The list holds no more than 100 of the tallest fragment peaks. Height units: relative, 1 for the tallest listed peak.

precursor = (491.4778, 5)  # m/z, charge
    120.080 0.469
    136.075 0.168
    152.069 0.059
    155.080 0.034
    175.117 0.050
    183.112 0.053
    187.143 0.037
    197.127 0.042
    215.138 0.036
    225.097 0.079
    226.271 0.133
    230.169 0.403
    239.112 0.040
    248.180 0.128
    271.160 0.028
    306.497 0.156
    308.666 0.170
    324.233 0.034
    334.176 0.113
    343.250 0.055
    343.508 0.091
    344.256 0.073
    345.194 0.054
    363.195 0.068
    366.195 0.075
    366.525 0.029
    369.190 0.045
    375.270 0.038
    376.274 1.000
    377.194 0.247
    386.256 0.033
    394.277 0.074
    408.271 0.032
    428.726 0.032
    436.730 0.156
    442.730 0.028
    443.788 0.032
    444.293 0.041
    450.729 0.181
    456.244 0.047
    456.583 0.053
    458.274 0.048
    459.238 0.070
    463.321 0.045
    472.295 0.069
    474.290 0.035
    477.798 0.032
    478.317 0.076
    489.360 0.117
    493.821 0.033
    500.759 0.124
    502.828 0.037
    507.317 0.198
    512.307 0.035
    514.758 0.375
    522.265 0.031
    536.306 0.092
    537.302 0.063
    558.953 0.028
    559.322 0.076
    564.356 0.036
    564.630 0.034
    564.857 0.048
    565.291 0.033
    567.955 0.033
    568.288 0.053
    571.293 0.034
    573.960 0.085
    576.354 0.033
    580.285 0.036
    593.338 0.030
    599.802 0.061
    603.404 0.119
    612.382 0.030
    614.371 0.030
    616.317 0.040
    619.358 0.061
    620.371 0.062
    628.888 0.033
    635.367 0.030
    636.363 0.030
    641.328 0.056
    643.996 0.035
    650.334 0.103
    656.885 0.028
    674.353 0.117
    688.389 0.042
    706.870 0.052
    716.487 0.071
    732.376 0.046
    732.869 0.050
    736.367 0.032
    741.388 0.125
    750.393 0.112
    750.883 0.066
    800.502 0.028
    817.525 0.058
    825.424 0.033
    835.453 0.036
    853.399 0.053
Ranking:
  [+229.1629]-DRDHFQLGTLSHTLNIK[+229.1629] (99%)
Theoretical neutral mass: 2452.3592 Da
Precursor error: -2.7 ppm
Matched intensity: 52%
Bond coverage: 15 of 16
Organism: Homo sapiens
Order not fixed by the main ion series: R2-D3
Matched peaks: 376.274 is y_1; 120.080 is F immonium; 230.169 is tag ion; 514.758 is b_6++; 377.194 is b_4++; 450.729 is b_5++; 308.666 is b_3++; 741.388 is b_11-H2O++; 603.404 is y_3; 489.360 is y_2; 750.393 is b_11++; 650.334 is b_9++; 343.508 is b_6+++; 225.097 is internal SH; 716.487 is y_4; 599.802 is b_8++; 817.525 is y_5; 641.328 is b_9-H2O++; 345.194 is b_1; 706.870 is b_10++; 197.127 is internal TL-H2O; 239.112 is internal HT; 616.317 is b_3; 187.143 is internal TL-CO; 215.138 is internal TL; 512.307 is y_7-H2O++; 571.293 is b_7++; 477.798 is y_6++; 736.367 is b_4-NH3; 656.885 is y_10++; 800.502 is y_5-NH3

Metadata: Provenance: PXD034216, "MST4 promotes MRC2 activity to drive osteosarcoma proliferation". The sample analysed here came from Homo sapiens. The sample: strain: SaOS-2; material: osteosarcoma cells; tmt mix: MST4 overexpression and empty vector control, three replicates each. Peptides were generated by digestion with trypsin. Measured on Orbitrap Fusion (HCD).